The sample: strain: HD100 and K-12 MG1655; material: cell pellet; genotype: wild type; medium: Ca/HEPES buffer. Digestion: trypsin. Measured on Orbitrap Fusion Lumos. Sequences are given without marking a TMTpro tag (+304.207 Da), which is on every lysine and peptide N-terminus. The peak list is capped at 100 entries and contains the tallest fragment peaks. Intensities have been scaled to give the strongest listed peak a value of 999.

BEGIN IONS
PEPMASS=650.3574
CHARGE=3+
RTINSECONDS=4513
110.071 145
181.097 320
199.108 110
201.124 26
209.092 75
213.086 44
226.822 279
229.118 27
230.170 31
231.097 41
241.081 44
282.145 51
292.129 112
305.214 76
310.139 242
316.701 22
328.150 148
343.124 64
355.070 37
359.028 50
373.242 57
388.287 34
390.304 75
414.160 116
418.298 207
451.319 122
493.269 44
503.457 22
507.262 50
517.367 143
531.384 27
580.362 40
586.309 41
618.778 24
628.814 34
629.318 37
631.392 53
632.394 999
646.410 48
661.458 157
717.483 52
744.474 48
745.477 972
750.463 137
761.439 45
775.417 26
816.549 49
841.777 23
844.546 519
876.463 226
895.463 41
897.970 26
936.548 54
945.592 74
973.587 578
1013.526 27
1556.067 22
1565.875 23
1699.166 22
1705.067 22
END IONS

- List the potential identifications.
  1) ILDDDHWGLEK (0.99)

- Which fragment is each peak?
  b5 = 876.463; b1 = 418.298; H immonium = 110.071; y4 = 750.463; y1 = 451.319; cleaved tag = 305.214; a1 = 390.304; y5 = 936.548; b6++ = 507.262; b3 = 646.410; b4 = 761.439; y7-NH3++ = 586.309; y2 = 580.362; b8++ isotope = 629.318; b8++ = 628.814; b2 = 531.384; b6 = 1013.526

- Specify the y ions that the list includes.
  y1, y2, y4 and y5.

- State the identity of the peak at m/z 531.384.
  The identity of the m/z 531.384 peak is b2: the first 2 residues (IL), charge 1+.

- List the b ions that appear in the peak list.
  b1, b2, b3, b4, b5, b6 and b8.